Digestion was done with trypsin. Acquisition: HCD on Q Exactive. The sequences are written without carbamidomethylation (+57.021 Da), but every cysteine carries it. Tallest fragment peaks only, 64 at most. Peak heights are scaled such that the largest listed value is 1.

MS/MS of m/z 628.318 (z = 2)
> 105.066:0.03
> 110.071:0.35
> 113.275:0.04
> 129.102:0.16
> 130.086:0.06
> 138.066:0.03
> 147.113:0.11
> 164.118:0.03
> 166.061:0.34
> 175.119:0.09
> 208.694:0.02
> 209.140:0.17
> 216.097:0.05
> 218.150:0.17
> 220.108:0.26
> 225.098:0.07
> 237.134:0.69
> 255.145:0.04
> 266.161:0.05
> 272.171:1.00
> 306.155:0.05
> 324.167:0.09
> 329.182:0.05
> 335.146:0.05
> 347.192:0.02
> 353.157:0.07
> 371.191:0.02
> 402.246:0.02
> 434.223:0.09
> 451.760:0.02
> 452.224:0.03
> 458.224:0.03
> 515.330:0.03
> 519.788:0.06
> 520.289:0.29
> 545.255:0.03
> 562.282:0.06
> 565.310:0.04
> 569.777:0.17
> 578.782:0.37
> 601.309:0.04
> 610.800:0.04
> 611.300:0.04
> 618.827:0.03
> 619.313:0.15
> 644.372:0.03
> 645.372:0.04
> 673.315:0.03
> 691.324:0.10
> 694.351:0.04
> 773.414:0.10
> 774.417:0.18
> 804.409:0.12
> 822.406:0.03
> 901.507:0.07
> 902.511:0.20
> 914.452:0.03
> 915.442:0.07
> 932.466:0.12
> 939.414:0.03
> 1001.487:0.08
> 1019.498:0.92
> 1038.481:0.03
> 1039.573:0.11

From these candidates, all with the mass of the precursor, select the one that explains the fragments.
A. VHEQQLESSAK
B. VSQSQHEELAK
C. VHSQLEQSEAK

Answer: C
How many b and y ions match? 6 for A, 4 for B and 17 for C.

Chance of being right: 99%
Explained peaks:
147.113  y1+
218.150  y2+
347.192  y3+
434.223  y4+
562.282  y5+
691.324  y6+
804.409  y7+
932.466  y8+
1019.498  y9+
578.782  y10++
237.134  b2+
324.167  b3+
452.224  b4+
565.310  b5+
694.351  b6+
822.406  b7+
1038.481  b9+
129.102  y1-H2O+
130.086  y1-NH3+
329.182  y3-H2O+
545.255  y5-NH3+
673.315  y6-H2O+
914.452  y8-H2O+
915.442  y8-NH3+
458.224  y8-NH3++
1001.487  y9-H2O+
569.777  y10-H2O++
306.155  b3-H2O+
209.140  a2+
619.313  precursor-H2O++
216.097  int SQ
225.098  int HS
335.146  int HSQ-H2O
353.157  int HSQ
371.191  int QLE
110.071  Imm-H